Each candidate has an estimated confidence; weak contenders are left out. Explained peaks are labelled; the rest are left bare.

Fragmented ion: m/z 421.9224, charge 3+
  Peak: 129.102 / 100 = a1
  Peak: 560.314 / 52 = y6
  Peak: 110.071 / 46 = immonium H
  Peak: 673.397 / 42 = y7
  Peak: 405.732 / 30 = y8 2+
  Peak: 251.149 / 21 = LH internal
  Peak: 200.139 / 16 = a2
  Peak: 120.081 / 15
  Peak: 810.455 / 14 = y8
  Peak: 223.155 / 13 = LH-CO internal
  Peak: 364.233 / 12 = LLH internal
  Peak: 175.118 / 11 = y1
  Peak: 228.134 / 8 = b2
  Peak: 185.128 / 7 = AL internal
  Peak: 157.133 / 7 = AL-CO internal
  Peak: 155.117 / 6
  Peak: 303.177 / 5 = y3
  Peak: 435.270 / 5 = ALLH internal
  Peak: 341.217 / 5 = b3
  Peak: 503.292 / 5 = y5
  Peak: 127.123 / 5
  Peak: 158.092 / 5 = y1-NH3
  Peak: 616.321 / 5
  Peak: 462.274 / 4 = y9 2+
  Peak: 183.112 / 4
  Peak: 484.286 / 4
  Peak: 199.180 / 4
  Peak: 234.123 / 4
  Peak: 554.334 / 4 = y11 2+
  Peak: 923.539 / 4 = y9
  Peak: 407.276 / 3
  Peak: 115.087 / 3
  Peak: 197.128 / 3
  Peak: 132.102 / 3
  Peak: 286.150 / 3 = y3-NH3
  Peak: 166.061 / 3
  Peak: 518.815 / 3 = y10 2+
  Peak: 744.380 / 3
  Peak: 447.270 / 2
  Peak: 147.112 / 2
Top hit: [+57.0215]-VALLHLGSLGAR (confidence 0.85)
Formula: C56H98N18O15
Calculated mass: 1262.7459 Da
Error: -0.4 ppm
Bond coverage: 9 of 11
Protein: Adenosylhomocysteinase (PHATRDRAFT_18319, B7FT14)
Residues: 443-454
Taxon: Phaeodactylum tricornutum
Measured neutral mass: 1262.745 Da

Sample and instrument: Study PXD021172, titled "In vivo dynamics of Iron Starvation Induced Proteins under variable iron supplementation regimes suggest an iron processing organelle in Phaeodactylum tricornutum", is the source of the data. Biological source: Phaeodactylum tricornutum. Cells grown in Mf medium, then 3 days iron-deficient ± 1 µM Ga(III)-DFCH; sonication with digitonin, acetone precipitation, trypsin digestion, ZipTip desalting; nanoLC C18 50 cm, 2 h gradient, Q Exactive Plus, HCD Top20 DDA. The sample: material: cells. Proteins were digested with trypsin. Acquired on Q Exactive Plus.